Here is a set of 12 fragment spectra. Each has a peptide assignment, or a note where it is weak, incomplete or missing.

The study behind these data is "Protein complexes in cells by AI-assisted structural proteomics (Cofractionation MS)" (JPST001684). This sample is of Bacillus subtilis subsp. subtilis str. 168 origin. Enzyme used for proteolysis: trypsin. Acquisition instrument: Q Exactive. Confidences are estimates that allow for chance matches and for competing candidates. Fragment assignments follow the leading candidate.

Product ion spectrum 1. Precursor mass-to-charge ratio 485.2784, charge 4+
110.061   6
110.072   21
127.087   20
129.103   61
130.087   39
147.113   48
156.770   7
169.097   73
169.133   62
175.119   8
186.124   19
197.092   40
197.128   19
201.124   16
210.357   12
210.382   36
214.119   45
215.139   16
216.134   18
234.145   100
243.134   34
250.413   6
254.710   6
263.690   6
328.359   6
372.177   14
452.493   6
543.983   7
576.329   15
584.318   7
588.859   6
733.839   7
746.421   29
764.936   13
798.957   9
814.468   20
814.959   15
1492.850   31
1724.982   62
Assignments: y2 (234.145) | y15 (1724.982) | internal PV-CO (169.133) | y1-H2O (129.103) | y1 (147.113) | b2 (214.119) | b2-NH3 (197.092) | y1-NH3 (130.087) | y14++ (814.468) | internal PV (197.128) | a2 (186.124) | y2-H2O (216.134) | y13++ (764.936)
Proposed peptide: VNPVGLRIGVIRDWESK
Estimated probability: 90%
Error: -0.1 ppm
Protein's organism: Bacillus subtilis

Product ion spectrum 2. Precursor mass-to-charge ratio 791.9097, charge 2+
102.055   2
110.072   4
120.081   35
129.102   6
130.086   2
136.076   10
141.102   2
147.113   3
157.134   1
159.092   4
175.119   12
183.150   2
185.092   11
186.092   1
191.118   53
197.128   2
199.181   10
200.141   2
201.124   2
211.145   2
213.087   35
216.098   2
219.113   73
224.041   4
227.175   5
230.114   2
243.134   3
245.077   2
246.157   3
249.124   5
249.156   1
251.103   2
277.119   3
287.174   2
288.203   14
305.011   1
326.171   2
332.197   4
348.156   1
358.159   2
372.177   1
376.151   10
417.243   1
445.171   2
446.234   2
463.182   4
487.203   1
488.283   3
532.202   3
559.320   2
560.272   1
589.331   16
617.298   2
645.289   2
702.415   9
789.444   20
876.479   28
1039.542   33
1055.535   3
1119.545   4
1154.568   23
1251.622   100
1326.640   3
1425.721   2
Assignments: y11 (1251.622) | b2 (219.113) | a2 (191.118) | internal PD (213.087) | F immonium (120.081) | y9 (1039.542) | y8 (876.479) | y10 (1154.568) | y7 (789.444) | y5 (589.331) | y2 (288.203) | y1 (175.119) | internal PD-CO (185.092) | Y immonium (136.076) | internal PDY (376.151) | y6 (702.415) | b3 (332.197) | internal PDYS (463.182) | y4 (488.283) | internal EI (243.134) | internal SI (201.124) | internal YS (251.103) | internal LP-CO (183.150) | E immonium (102.055) | internal LP (211.145) | internal LPD (326.171) | y3 (417.243)
Proposed peptide: AFLPDYSSITAEIR
Estimated probability: 99%
Error: +0.6 ppm
Protein's organism: Bacillus subtilis

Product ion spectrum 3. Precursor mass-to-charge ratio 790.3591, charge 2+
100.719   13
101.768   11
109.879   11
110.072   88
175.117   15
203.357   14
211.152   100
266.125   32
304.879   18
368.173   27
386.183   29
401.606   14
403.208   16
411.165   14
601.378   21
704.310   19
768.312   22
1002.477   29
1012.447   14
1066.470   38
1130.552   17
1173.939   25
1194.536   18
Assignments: H immonium (110.072) | y9 (1066.470) | y9-CH4SO (1002.477) | b3 (386.183) | b3-H2O (368.173) | y6 (768.312) | y6-CH4SO (704.310) | y10 (1194.536) | y1 (175.117)
Proposed peptide: FTHQGQIC[+71.0371]M[+15.9949]SANR
Estimated probability: 90%
Protein's organism: Bacillus subtilis

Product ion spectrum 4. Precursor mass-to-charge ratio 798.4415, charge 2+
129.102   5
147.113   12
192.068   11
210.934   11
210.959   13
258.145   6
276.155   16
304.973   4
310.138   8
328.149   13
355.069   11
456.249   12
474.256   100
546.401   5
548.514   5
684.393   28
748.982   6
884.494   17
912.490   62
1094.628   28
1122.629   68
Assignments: y4 (474.256) | b12 (1122.629) | b10 (912.490) | y6 (684.393) | a12 (1094.628) | a10 (884.494) | y2 (276.155) | internal PTE (328.149) | y4-H2O (456.249) | y1 (147.113) | internal PTE-H2O (310.138) | y2-H2O (258.145) | y1-H2O (129.102)
Proposed peptide: RSGASVSGPIPLPTEK
Estimated probability: 90%
Error: +0.4 ppm
Protein's organism: Bacillus subtilis

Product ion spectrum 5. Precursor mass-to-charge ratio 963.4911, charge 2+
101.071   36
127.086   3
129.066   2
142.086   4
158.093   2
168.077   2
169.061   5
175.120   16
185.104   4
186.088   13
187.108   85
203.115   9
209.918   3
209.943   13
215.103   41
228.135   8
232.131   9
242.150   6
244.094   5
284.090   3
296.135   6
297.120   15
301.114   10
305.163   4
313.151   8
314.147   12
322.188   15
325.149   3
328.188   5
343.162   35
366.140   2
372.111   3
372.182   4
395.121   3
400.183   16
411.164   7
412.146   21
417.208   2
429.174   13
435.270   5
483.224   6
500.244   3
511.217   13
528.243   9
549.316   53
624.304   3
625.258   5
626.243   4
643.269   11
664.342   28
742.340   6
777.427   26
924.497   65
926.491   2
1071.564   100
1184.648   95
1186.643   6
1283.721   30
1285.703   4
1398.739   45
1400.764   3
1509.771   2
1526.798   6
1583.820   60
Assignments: y8 (1071.564) | y9 (1184.648) | a2 (187.108) | y7 (924.497) | y13 (1583.820) | y4 (549.316) | y11 (1398.739) | b2 (215.103) | Q immonium (101.071) | b3 (343.162) | y10 (1283.721) | y5 (664.342) | y6 (777.427) | y1 (175.120) | b4 (400.183) | y2 (322.188) | internal QG (186.088) | internal QGQD (429.174) | b5-NH3 (511.217) | internal QGQ (314.147) | b6 (643.269) | internal GQD (301.114) | b5 (528.243) | internal VQ (228.135) | y12 (1526.798) | b7 (742.340) | b6-H2O (625.258) | y3 (435.270) | internal DVL (328.188) | internal QD (244.094) | y2-NH3 (305.163) | b6-NH3 (626.243) | b3-H2O (325.149) | a5 (500.244) | y12-NH3 (1509.771) | y1-NH3 (158.093)
Proposed peptide: DVQGQDVLFFIDNIFR
Estimated probability: 99%
Error: -0.3 ppm
Protein's organism: Bacillus subtilis

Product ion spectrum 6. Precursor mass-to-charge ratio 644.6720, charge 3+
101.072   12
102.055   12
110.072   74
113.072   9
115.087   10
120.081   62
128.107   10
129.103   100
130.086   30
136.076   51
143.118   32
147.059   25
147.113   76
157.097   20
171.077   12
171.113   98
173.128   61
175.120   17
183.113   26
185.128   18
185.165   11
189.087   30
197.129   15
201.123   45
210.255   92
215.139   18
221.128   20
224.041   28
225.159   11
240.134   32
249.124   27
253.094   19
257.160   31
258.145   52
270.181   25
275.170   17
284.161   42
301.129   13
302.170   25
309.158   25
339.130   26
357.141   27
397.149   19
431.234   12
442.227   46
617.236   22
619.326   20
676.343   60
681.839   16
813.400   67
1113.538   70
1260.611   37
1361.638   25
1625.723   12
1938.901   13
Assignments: y1-H2O (129.103) | b2 (171.113) | y1 (147.113) | H immonium (110.072) | y10 (1113.538) | y7 (813.400) | F immonium (120.081) | internal VT-CO (173.128) | y6 (676.343) | y2-NH3 (258.145) | internal VT (201.123) | internal TSL-H2O (284.161) | y11 (1260.611) | a2 (143.118) | y2-H2O (257.160) | internal TS (189.087) | y1-NH3 (130.086) | internal TF (249.124) | internal VT-H2O (183.113) | b3 (270.181) | internal TSL (302.170) | y12 (1361.638) | y5 (619.326) | internal TF-CO (221.128) | internal GV (157.097) | internal LT (215.139) | y2 (275.170) | internal LT-H2O (197.129) | Q immonium (101.072) | internal TS-H2O (171.077)
Proposed peptide: IGVTSLTFSNVHGC[+71.0371]GLQK
Estimated probability: 90%
Protein's organism: Bacillus subtilis

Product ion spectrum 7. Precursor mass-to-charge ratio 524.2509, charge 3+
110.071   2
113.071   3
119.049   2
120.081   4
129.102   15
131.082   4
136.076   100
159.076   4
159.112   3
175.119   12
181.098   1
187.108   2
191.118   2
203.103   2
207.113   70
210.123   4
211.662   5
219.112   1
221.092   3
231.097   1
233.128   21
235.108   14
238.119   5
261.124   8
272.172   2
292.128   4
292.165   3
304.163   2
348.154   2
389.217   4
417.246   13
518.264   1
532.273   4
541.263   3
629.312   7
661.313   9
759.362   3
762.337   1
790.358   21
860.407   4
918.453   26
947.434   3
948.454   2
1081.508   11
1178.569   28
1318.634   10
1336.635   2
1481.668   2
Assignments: Y immonium (136.076) | a2 (207.113) | y9 (1178.569) | y7 (918.453) | internal PY-CO (233.128) | y6 (790.358) | b2 (235.108) | y3 (417.246) | y1 (175.119) | y8 (1081.508) | y11-H2O (1318.634) | y5 (661.313) | internal PY (261.124) | internal GT-CO (131.082) | internal PYK (389.217) | y4 (532.273) | internal GT (159.076) | b3 (292.128) | internal YK (292.165) | internal YG (221.092) | y8++ (541.263) | y11 (1336.635) | y2 (304.163) | internal PYKE (518.264)
Proposed peptide: AYGTPYKEEDIER
Estimated probability: 99%
Error: -0.1 ppm
Protein's organism: Bacillus subtilis

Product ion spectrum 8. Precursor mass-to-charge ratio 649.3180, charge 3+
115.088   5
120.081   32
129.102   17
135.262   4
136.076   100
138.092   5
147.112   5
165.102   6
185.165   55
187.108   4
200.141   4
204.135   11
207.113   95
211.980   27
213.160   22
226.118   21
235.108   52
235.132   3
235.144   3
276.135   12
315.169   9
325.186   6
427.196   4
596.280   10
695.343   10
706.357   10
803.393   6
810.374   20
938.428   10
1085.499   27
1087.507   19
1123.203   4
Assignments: Y immonium (136.076) | a2 (207.113) | b2 (235.108) | F immonium (120.081) | internal PQ (226.118) | y9 (1087.507) | y1-H2O (129.102) | y2 (204.135) | y12++ (706.357) | y3-NH3 (315.169) | internal PQV (325.186) | y7 (803.393) | y1 (147.112) | y2-NH3 (187.108) | internal SNPQ (427.196)
Proposed peptide: AYVSNPQVHFDLNEQGK
Estimated probability: 90%
Error: -0.4 ppm
Protein's organism: Bacillus subtilis

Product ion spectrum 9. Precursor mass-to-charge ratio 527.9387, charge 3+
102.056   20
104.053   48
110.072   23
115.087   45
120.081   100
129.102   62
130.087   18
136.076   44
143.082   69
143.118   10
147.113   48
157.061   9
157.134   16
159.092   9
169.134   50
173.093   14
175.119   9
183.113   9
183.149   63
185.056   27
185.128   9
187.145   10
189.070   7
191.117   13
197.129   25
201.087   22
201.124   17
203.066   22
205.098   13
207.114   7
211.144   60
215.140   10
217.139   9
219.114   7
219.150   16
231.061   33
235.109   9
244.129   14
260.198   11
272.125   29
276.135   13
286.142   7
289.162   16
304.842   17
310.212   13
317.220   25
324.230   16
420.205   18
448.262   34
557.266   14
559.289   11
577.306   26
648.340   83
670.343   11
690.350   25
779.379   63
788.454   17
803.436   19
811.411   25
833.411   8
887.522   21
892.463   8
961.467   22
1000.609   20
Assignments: F immonium (120.081) | y6 (648.340) | y7 (779.379) | y1-H2O (129.102) | M immonium (104.053) | y1 (147.113) | y4 (448.262) | y5 (577.306) | b6 (690.350) | y3 (317.220) | E immonium (102.056) | b7 (803.436) | y1-NH3 (130.087) | y5-H2O (559.289) | y2 (260.198) | y8 (892.463) | internal DVA (286.142)
Proposed peptide: FKEDVALMAEMGLK
Estimated probability: 99%
Error: +0.0 ppm
Protein's organism: Bacillus subtilis

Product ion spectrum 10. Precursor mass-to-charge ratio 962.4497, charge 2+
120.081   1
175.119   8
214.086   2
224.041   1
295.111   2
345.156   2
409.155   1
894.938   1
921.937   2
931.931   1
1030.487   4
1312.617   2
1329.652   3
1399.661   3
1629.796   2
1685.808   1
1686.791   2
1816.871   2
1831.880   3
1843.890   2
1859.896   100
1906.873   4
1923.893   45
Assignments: precursor (1923.893) | y1 (175.119) | y8-NH3 (1030.487) | y11 (1329.652) | y12-NH3 (1399.661) | b2 (295.111) | y11-NH3 (1312.617) | y14 (1629.796) | b3-CH4SO (345.156) | b3 (409.155) | F immonium (120.081)
Proposed peptide: FM[+15.9949]NVSPANPGWFNRDR
Estimated probability: 90%
Error: +0.1 ppm
Protein's organism: Bacillus subtilis

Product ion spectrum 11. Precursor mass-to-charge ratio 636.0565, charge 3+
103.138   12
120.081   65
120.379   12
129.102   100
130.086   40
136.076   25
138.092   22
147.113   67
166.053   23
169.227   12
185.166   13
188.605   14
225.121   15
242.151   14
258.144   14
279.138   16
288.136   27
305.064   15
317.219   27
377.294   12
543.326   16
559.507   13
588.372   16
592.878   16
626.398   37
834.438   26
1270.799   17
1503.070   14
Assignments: b2++ (129.102) | y1 (147.113) | y1-NH3 (130.086) | y3 (317.219) | y5-NH3++ (258.144)
Proposed peptide: KKPVNPKKAKPSANTAVK
Estimated probability: 60%

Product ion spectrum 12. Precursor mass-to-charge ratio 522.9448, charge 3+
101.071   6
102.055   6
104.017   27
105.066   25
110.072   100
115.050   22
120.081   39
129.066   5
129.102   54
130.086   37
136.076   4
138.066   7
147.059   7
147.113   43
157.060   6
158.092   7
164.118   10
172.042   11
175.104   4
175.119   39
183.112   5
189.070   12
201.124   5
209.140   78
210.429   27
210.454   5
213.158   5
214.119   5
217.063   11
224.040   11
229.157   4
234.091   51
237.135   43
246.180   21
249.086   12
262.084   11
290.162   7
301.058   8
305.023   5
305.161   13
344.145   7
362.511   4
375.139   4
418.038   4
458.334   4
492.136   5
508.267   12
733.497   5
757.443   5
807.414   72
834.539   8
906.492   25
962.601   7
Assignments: y1-H2O (129.102) | a2 (234.091) | y1 (147.113) | F immonium (120.081) | y1-NH3 (130.086) | y2 (246.180) | b2 (262.084) | y7 (834.539) | internal DDI (344.145) | y8 (962.601) | Q immonium (101.071) | y6 (733.497) | b4 (492.136) | y4 (458.334) | y2-NH3 (229.157)
Proposed peptide: SC[+71.0371]DDIQTFKLVVK
Estimated probability: 90%
Protein's organism: Bacillus subtilis